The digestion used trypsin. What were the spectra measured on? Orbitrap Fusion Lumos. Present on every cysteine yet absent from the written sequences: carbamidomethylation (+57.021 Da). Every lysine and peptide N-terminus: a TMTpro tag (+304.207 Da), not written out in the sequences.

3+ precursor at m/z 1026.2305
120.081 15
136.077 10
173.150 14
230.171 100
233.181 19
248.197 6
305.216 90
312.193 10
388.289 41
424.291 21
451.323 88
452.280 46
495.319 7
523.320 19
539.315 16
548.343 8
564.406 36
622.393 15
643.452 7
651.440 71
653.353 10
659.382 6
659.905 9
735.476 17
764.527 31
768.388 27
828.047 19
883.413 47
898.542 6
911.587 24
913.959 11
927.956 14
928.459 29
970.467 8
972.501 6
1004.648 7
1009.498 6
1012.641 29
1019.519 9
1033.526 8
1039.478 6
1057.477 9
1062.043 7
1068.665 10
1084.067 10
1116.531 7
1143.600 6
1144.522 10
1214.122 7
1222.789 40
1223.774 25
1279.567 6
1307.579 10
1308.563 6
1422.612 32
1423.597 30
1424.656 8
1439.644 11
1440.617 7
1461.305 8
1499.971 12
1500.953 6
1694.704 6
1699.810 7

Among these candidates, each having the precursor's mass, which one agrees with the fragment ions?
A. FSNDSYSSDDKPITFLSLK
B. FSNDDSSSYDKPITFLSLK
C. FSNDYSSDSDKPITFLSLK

Answer: B (FSNDDSSSYDKPITFLSLK).

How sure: 0.99
Peaks accounted for: 120.08 [immonium F], 136.08 [immonium Y], 305.22 [cleaved tag], 312.19 [internal PIT], 424.29 [a1], 451.32 [y1], 452.28 [b1], 539.32 [b2], 564.41 [y2], 643.45 [internal KPI], 651.44 [y3], 653.35 [b3], 659.38 [internal PITFLS], 764.53 [y4], 768.39 [b4], 828.05 [y9²⁺], 883.41 [b5], 911.59 [y5], 927.96 [b11²⁺], 928.46 [b11²⁺+i], 1012.64 [y6], 1039.48 [b7-H2O], 1057.48 [b7], 1144.52 [b8], 1222.79 [y8], 1307.58 [b9], 1422.61 [b10]